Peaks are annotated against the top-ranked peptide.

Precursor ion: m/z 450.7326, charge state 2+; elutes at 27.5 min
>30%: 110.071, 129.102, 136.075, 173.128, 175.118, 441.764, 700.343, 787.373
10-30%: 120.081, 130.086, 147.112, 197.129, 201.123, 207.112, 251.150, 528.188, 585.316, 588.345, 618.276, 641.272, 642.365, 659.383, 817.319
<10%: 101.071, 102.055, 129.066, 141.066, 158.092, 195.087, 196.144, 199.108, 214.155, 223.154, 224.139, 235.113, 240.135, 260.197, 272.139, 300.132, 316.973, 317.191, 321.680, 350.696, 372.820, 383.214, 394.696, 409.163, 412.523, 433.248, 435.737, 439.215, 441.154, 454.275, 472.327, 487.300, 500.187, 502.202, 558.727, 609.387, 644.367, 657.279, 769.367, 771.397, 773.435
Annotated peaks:
- y7, 787.373
- y1-H2O, 129.102
- y6, 700.343
- Imm-H, 110.071
- a2, 173.128
- y1, 147.112
- y5, 585.316
- b2, 201.123
- b6, 641.272
- y1-NH3, 130.086
- y4, 454.275
- int. DMGH, 441.154
- y7-H2O, 769.367
- y2, 260.197
Possible identities:
1. ISDMGHLK - 99%
Calculated mass: 899.4535 Da | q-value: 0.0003 | Neutral mass: 899.451 Da

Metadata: The sample analysed here came from Cricetulus griseus. The study asks how lowering culture temperature changes the proteome of a monoclonal antibody-producing CHO-K1 cell line. Shake-flask cultures were grown at 37 °C, and after 48 h some flasks were shifted to 31 °C while the others stayed at 37 °C. Cells were sampled for label-free LC-MS/MS proteomics. Experimental condition: strain: CHO-K1 (monoclonal antibody producing); material: cells; medium: SFM-II; treatment: temperature shift to 31 °C. Enzymatic digestion was performed using trypsin. Fragmentation by HCD; spectra measured on Orbitrap Eclipse.